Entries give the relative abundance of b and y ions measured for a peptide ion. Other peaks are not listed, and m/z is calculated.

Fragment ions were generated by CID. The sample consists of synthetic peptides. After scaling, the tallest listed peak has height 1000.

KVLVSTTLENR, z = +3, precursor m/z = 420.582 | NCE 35
[
175.119 | 167 [y1]
266.148 | 500 [y4++]
289.162 | 1000 [y2]
316.672 | 500 [y5++]
365.229 | 333 [b7++]
367.196 | 167 [y6++]
410.712 | 333 [y7++]
440.323 | 167 [b4]
486.292 | 167 [b9++]
516.788 | 333 [y9++]
531.289 | 1000 [y4]
628.403 | 333 [b6]
632.336 | 167 [y5]
729.451 | 333 [b7]
]

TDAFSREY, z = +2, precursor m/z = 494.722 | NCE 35
[
182.081 | 160 [y1]
217.082 | 600 [b2]
288.119 | 410 [b3]
311.124 | 60 [y2]
386.685 | 50 [y6++]
404.185 | 110 [b7++]
435.187 | 230 [b4]
444.198 | 10 [y7++]
467.225 | 250 [y3]
522.219 | 40 [b5]
554.257 | 1000 [y4]
678.321 | 120 [b6]
701.325 | 650 [y5]
772.362 | 970 [y6]
807.363 | 300 [b7]
887.389 | 30 [y7]
]

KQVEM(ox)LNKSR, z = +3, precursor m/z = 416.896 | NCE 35
[
175.119 | 43 [y1]
257.161 | 43 [b2]
262.151 | 64 [y2]
316.657 | 21 [b5++]
382.708 | 106 [y6++]
390.246 | 575 [y3]
447.229 | 85 [y7++]
485.272 | 43 [b4]
496.763 | 340 [y8++]
504.289 | 128 [y4]
560.793 | 1000 [y9++]
617.373 | 64 [y5]
632.307 | 43 [b5]
893.451 | 21 [y7]
]

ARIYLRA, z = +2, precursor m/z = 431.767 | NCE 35
[
228.146 | 30 [b2]
359.240 | 20 [y3]
387.243 | 90 [b6++]
396.248 | 1000 [y6++]
504.293 | 40 [b4]
522.303 | 60 [y4]
617.377 | 70 [b5]
635.388 | 120 [y5]
]

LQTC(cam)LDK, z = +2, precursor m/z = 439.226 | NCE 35
[
147.113 | 20 [y1]
242.150 | 270 [b2]
262.140 | 30 [y2]
343.198 | 30 [b3]
375.224 | 20 [y3]
382.684 | 50 [y6++]
503.228 | 30 [b4]
535.254 | 60 [y4]
616.312 | 20 [b5]
636.302 | 1000 [y5]
731.339 | 40 [b6]
764.361 | 80 [y6]
]

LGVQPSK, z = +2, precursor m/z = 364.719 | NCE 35
[
147.113 | 70 [y1]
171.113 | 270 [b2]
234.145 | 30 [y2]
270.181 | 210 [b3]
279.666 | 310 [y5++]
308.177 | 20 [y6++]
331.198 | 730 [y3]
398.240 | 280 [b4]
459.256 | 400 [y4]
495.293 | 10 [b5]
558.325 | 770 [y5]
582.325 | 80 [b6]
615.346 | 1000 [y6]
]

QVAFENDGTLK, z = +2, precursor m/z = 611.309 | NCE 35
[
260.197 | 108 [y2]
361.245 | 81 [y3]
418.266 | 243 [y4]
462.227 | 1000 [y8++]
497.746 | 324 [y9++]
533.293 | 81 [y5]
547.280 | 54 [y10++]
575.282 | 54 [b5]
647.336 | 297 [y6]
776.378 | 676 [y7]
923.447 | 270 [y8]
962.421 | 27 [b9]
994.484 | 378 [y9]
1075.505 | 81 [b10]
]

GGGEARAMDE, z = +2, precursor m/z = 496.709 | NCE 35
[
148.060 | 50 [y1]
263.087 | 570 [y2]
301.114 | 80 [b4]
311.137 | 20 [y5++]
365.669 | 20 [b8++]
372.151 | 60 [b5]
394.128 | 100 [y3]
411.177 | 20 [y7++]
423.182 | 280 [b9++]
439.687 | 210 [y8++]
465.165 | 250 [y4]
468.198 | 270 [y9++]
528.253 | 210 [b6]
599.290 | 150 [b7]
621.266 | 180 [y5]
692.303 | 720 [y6]
730.330 | 1000 [b8]
821.346 | 40 [y7]
845.357 | 570 [b9]
878.367 | 30 [y8]
]

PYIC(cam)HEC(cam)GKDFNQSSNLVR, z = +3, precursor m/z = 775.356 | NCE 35
[
261.123 | 123 [b2]
274.187 | 62 [y2]
374.207 | 92 [b3]
387.271 | 46 [y3]
402.222 | 46 [y7++]
459.244 | 15 [y8++]
480.689 | 31 [b7++]
501.314 | 108 [y4]
532.778 | 31 [y9++]
534.238 | 123 [b4]
573.247 | 308 [b9++]
588.346 | 215 [y5]
590.291 | 46 [y10++]
630.760 | 338 [b10++]
654.339 | 154 [y11++]
671.297 | 200 [b5]
675.378 | 708 [y6]
682.849 | 354 [y12++]
704.295 | 354 [b11++]
761.316 | 415 [b12++]
762.865 | 400 [y13++]
800.340 | 215 [b6]
803.437 | 385 [y7]
825.345 | 277 [b13++]
827.386 | 200 [y14++]
868.861 | 108 [b14++]
895.916 | 584 [y15++]
912.377 | 62 [b15++]
917.480 | 246 [y8]
960.370 | 123 [b7]
969.399 | 62 [b16++]
975.931 | 1000 [y16++]
1017.392 | 92 [b8]
1025.941 | 123 [b17++]
1032.473 | 831 [y17++]
1064.548 | 292 [y9]
1075.475 | 215 [b18++]
1114.005 | 215 [y18++]
1145.487 | 77 [b9]
1179.575 | 246 [y10]
1260.514 | 31 [b10]
]